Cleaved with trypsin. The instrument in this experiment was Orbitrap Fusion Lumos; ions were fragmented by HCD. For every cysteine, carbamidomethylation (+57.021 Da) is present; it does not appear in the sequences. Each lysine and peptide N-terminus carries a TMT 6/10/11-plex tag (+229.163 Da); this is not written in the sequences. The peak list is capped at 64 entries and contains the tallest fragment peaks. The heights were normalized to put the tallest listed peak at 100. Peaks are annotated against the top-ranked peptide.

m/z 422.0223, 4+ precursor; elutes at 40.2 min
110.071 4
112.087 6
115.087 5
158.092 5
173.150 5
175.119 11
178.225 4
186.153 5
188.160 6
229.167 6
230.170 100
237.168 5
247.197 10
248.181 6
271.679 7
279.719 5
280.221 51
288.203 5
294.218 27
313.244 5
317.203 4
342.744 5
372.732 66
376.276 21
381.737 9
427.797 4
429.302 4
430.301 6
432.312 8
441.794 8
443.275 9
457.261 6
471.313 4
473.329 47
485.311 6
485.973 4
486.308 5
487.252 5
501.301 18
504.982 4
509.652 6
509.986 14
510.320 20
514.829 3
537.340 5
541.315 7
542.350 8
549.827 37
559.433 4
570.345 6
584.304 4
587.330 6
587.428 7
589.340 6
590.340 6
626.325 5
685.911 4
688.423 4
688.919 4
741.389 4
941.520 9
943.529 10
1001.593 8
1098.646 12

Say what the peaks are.
376.28 y1 +K
473.33 y2 +P
237.17 y2++
1001.59 y7
501.30 y7++
1098.65 y8 +P
549.83 y8++
587.43 b1 +K
294.22 b1++
342.74 b2++ +P
441.79 b4++ +PT
485.31 b5++ +S
541.32 y8-NH3++
559.43 a1
626.33 int. PPTSSR
112.09 imm. R-NH3
230.17 cleaved tag

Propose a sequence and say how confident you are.
KPPTSSRPK, probability 99%

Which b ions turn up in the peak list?
b1, b2, b4 and b5.

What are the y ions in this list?
y1, y2, y7 and y8.

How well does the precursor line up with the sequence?
Theoretical m/z = 422.0224, thus error = -0.2 ppm.